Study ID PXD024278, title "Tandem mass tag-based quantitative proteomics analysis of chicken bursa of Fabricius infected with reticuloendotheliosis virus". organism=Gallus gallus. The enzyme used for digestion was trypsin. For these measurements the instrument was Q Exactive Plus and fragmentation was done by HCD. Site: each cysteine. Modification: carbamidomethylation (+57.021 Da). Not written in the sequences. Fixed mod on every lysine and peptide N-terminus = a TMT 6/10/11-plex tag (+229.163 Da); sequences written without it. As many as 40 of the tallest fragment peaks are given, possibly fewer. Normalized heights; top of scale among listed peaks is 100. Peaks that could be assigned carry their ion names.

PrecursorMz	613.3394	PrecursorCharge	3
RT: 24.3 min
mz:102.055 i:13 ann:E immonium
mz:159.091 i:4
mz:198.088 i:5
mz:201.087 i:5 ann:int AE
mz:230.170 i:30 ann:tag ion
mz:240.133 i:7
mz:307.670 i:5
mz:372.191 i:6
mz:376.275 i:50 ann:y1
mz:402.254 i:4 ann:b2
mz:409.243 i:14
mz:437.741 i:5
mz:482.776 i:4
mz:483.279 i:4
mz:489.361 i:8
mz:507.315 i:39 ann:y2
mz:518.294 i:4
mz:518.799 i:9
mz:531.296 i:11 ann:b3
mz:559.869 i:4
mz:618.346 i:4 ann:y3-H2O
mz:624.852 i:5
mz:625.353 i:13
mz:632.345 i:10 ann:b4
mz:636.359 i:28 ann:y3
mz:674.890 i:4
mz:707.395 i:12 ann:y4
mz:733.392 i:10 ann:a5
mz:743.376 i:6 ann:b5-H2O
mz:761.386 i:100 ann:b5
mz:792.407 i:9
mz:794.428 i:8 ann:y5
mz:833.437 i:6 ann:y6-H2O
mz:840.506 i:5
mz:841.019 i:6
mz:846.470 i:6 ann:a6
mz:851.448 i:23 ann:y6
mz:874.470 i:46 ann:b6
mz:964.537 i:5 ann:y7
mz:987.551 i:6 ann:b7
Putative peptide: TAETEILGSAEMK (99%)
Calculated monoisotopic mass: 1836.9909 Da | Error: +3.0 ppm | Intensity explained: 78% | Bonds covered: 11 of 12 | Precursor neutral mass: 1836.996 Da | Residues the ladder does not order: T1-A2